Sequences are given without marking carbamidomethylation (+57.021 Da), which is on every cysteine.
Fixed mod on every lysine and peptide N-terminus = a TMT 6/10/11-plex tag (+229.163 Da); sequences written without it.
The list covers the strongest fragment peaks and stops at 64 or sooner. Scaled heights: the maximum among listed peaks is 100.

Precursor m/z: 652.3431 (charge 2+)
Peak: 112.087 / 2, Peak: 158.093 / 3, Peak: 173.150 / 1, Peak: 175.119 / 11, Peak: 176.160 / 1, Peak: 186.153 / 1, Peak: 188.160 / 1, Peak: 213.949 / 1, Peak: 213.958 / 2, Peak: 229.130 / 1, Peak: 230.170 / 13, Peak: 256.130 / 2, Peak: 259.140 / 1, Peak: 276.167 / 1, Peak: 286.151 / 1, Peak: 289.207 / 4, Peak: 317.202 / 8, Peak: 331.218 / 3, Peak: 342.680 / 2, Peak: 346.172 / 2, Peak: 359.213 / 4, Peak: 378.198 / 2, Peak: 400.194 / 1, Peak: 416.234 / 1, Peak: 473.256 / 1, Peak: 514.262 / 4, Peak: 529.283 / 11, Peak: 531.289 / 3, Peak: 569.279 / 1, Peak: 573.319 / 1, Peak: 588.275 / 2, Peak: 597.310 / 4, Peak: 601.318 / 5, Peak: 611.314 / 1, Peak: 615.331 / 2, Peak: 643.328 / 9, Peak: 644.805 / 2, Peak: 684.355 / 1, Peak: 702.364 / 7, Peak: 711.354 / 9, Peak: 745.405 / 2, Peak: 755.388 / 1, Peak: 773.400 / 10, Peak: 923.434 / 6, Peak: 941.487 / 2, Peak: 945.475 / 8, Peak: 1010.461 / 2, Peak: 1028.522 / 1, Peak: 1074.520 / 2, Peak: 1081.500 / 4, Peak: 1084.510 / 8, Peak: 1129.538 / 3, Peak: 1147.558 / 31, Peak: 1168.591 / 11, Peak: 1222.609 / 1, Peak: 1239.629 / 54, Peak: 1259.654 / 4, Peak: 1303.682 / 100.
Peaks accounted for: y1 175.12 | y2 276.17 | y5 531.29 | y10 945.48 | b1 359.21 | b2 416.23 | b3 473.26 | b4 601.32 | b5 702.36 | b6 773.40 | b8 941.49 | b9 1028.52 | y1-NH3 158.09 | y2-NH3 259.14 | y3-NH3 346.17 | y5-NH3 514.26 | b5-H2O 684.36 | b6-H2O 755.39 | a1 331.22 | a4 573.32 | a6 745.41 | p 1303.68 | int(PAS) 256.13 | immonium R-NH3 112.09 | cleaved tag 230.17
Call: EGGQTAPASTR (99%)
Modifications: only the fixed ones | Precursor error: -1.1 ppm | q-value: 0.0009 | Observed mass: 1302.672 Da | Residues the ladder does not order: P7-A8

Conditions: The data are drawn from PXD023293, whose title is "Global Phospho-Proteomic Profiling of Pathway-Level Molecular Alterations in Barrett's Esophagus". This sample is of Homo sapiens origin. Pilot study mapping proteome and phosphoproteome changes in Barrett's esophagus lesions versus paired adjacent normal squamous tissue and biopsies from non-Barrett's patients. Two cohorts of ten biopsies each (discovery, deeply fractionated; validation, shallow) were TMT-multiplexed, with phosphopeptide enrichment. Recorded for this sample: material: esophageal biopsy; multiplexed: Barrett's esophagus, paired adjacent normal and non-Barrett's control biopsies. enzyme=trypsin. Acquisition was done on Q Exactive HF-X. Where isotope peaks gave a fragment's charge, it was converted to its singly charged m/z.